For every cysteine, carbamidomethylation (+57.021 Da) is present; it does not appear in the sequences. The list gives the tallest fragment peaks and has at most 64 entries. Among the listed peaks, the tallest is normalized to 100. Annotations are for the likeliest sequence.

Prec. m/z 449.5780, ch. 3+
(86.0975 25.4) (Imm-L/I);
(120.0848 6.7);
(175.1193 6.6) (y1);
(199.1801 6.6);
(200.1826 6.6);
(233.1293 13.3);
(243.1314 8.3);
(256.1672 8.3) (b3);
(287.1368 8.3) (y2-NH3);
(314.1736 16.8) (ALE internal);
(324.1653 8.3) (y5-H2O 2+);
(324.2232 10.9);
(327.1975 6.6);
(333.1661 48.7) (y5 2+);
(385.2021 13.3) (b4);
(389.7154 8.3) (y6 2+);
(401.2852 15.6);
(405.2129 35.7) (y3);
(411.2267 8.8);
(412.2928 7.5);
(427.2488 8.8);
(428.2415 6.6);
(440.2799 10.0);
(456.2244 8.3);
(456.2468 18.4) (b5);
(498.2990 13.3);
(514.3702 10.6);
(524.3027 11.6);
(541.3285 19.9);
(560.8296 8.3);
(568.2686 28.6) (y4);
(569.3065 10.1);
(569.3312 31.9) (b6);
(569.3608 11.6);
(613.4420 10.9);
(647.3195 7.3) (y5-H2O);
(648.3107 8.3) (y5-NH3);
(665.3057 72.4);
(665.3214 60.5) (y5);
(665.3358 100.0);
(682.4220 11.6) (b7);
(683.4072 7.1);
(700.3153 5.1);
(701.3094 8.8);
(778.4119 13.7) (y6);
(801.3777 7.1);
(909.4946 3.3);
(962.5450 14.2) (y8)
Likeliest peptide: AALEALLPYTER (almost certain)
Monoisotopic mass: 1345.7242 Da; Precursor mass error: -8.9 ppm; Bonds covered: 8 of 11

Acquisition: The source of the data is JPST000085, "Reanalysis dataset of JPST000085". Sample species: Homo sapiens. Conditions of this sample: strain: 585A1 induced pluripotent stem cell line; material: cells. Protein cleavage by trypsin. MS/MS acquired on TripleTOF 5600.